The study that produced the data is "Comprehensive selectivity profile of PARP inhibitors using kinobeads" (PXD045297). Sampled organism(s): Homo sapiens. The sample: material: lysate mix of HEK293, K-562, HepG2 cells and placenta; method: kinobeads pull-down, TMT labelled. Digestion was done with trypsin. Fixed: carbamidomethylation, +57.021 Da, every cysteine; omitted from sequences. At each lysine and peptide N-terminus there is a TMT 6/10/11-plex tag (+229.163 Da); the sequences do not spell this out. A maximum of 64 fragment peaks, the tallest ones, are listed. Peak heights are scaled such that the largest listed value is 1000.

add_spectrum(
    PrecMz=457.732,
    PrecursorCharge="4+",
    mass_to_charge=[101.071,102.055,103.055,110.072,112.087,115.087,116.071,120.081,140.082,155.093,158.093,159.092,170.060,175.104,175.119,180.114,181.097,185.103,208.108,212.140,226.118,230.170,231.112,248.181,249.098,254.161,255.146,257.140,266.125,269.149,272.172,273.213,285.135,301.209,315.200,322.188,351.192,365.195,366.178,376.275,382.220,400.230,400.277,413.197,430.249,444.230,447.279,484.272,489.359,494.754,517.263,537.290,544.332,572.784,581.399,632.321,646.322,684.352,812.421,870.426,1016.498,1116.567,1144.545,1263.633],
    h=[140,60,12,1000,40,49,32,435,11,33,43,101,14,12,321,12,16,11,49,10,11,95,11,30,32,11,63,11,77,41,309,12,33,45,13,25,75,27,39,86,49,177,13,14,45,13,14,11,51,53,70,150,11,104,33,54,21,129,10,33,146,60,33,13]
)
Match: AERDWEQFHQPR, 99%
Modifications: only the fixed ones; Elemental formula: C78[13C]4H119N24[15N]O23; Theoretical neutral mass: 1826.9015 Da; Explained intensity: 82%; From protein: dCTP pyrophosphatase 1 (DCTPP1, Q9H773); Protein's organism: Homo sapiens; Order not fixed by the main ion series: R3-D4
Explained peaks: Imm-H 110.072 | Imm-F 120.081 | y1 175.119 | y2 272.172 | y3 400.230 | y4 537.290 | b6 1016.498 | Imm-Q 101.071 | y5 684.352 | b7++ 572.784 | Imm-W 159.092 | tag ion 230.170 | internal HQ 266.125 | b4++ 351.192 | y2-NH3 255.146 | a7 1116.567 | Imm-E 102.055 | y3-H2O 382.220 | b2 430.249 | b1 301.209 | y1-NH3 158.093 | y4++ 269.149 | Imm-R-NH3 112.087 | b5-NH3 870.426 | internal FH 285.135 | b7 1144.545 | b8++ 646.322 | b5++ 444.230 | a1 273.213 | internal FH-CO 257.140 | y2-H2O 254.161 | internal QP 226.118 | y6 812.421